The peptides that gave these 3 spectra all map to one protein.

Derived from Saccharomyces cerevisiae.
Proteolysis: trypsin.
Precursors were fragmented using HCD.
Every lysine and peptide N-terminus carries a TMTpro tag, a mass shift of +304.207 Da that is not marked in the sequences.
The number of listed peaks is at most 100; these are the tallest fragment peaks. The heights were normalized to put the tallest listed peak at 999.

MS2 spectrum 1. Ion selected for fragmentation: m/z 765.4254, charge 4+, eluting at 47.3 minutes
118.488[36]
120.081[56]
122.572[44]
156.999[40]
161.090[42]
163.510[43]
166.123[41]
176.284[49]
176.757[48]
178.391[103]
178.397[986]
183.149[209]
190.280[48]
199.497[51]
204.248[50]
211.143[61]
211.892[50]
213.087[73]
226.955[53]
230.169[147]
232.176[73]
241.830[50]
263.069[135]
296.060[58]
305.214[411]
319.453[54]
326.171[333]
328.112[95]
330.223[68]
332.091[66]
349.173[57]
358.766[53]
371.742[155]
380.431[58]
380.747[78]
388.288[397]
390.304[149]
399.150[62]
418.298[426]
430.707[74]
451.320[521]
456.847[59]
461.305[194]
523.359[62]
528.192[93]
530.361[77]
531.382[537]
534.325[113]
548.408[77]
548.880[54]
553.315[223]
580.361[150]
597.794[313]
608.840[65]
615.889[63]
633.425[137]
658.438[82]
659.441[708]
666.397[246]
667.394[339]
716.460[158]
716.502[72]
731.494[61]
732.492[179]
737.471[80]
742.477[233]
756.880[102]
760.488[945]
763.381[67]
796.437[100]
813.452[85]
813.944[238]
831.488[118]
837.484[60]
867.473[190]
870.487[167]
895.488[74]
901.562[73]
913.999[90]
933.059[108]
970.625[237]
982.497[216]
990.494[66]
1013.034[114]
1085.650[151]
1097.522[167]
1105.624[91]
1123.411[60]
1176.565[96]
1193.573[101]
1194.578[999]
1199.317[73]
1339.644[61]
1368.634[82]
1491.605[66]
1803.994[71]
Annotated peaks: 451.320 -> y_1 | 580.361 -> y_2 | 667.394 -> y_3 | 796.437 -> y_4 | 867.473 -> y_5 | 982.497 -> y_6 | 1097.522 -> y_7 | 1194.578 -> y_8 | 597.794 -> y_8^2 | 813.944 -> y_9^2 | 870.487 -> y_10^2 | 913.999 -> y_11^2 | 418.298 -> b_1 | 531.382 -> b_2 | 659.441 -> b_3 | 760.488 -> b_4 | 970.625 -> b_6 | 1085.650 -> b_7 | 933.059 -> b_11^2 | 1176.565 -> y_8-H2O | 742.477 -> b_4-H2O | 390.304 -> a_1 | 732.492 -> a_4 | 183.149 -> int PI-CO | 211.143 -> int PI | 213.087 -> int PN[Deamidated] | 263.069 -> int DM[Oxidation] | 326.171 -> int PID | 328.112 -> int PN[Deamidated]D | 399.150 -> int PN[Deamidated]DA | 528.192 -> int PN[Deamidated]DAE | 530.361 -> int KP | 633.425 -> int SLK | 305.214 -> tag ion
Likeliest peptide: LLQTPIDM[Oxidation]SLKPN[Deamidated]DAESEK
Confidence: secure

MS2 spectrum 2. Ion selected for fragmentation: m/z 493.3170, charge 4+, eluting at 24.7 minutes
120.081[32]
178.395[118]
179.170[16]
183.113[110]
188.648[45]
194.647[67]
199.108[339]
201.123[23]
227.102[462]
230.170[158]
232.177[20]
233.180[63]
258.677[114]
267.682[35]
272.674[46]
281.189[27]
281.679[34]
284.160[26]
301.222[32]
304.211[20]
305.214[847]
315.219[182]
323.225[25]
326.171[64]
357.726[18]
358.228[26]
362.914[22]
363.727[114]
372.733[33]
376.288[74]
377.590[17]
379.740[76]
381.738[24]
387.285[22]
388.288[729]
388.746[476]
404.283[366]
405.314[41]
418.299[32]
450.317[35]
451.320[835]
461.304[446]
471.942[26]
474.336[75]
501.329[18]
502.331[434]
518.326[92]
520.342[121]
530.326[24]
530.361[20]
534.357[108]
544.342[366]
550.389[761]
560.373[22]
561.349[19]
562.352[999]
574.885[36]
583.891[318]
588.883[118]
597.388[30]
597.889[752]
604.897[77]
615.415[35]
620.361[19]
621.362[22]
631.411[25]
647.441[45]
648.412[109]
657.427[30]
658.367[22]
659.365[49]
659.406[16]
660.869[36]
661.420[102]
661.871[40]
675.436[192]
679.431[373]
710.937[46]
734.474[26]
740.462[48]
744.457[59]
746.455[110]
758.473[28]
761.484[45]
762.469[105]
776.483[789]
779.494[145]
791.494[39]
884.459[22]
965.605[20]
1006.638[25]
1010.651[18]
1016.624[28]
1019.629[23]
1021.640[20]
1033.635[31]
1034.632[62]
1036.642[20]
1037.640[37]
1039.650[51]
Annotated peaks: 451.320 -> y_1 | 550.389 -> y_2 | 679.431 -> y_3 | 776.483 -> y_4 | 388.746 -> y_4^2 | 604.897 -> y_5^2 | 648.412 -> y_6^2 | 404.283 -> b_1 | 461.304 -> b_2 | 562.352 -> b_3 | 675.436 -> b_4 | 762.469 -> b_5 | 597.889 -> b_6^2 | 710.937 -> b_8^2 | 661.420 -> y_3-H2O | 758.473 -> y_4-H2O | 379.740 -> y_4-H2O^2 | 544.342 -> b_3-H2O | 657.427 -> b_4-H2O | 744.457 -> b_5-H2O | 588.883 -> b_6-H2O^2 | 376.288 -> a_1 | 534.357 -> a_3 | 647.441 -> a_4 | 734.474 -> a_5 | 183.113 -> int LS-H2O | 199.108 -> int PE-CO | 201.123 -> int LS | 227.102 -> int PE | 326.171 -> int PEV | 502.331 -> int SK-H2O | 520.342 -> int SK | 530.361 -> int KP | 659.406 -> int KPE | 305.214 -> tag ion
Likeliest peptide: VGTLSKPEVK
Confidence: secure

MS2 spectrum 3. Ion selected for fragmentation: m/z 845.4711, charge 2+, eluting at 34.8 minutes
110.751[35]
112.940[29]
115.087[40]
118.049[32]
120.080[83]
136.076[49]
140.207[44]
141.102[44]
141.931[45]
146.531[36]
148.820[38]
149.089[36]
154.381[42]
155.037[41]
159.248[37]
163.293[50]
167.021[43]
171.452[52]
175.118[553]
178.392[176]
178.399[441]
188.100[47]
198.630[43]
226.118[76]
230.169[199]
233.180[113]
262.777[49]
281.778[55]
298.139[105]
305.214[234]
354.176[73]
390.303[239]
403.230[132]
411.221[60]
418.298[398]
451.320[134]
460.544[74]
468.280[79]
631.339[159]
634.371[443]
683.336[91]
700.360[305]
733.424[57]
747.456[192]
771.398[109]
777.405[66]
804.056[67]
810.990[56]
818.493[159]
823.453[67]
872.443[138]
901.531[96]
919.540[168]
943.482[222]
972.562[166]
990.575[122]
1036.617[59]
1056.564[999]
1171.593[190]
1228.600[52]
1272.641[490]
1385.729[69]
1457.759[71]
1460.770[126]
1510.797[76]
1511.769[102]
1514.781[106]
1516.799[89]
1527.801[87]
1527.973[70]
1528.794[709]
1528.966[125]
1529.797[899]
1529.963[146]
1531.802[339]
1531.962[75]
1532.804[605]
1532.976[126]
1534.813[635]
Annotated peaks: 175.118 -> y_1 | 403.230 -> y_3 | 700.360 -> y_6 | 771.398 -> y_7 | 872.443 -> y_8 | 943.482 -> y_9 | 1056.564 -> y_10 | 1171.593 -> y_11 | 1272.641 -> y_12 | 418.298 -> b_1 | 634.371 -> b_3 | 747.456 -> b_4 | 818.493 -> b_5 | 919.540 -> b_6 | 990.575 -> b_7 | 683.336 -> y_6-NH3 | 901.531 -> b_6-H2O | 972.562 -> b_7-H2O | 390.303 -> a_1 | 298.139 -> int PAE | 411.221 -> int PAEI | 305.214 -> tag ion
Likeliest peptide: ITDIATAPAEIDR
Confidence: secure

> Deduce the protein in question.
Pyruvate decarboxylase isozyme 1 (PDC1, P06169).

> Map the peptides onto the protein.
ITDIATAPAEIDR (139-151), LLQTPIDMSLKPNDAESEK (180-198), VGTLSKPEVK (264-273).

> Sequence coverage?
Coverage by residue: 42 of 563 (7%).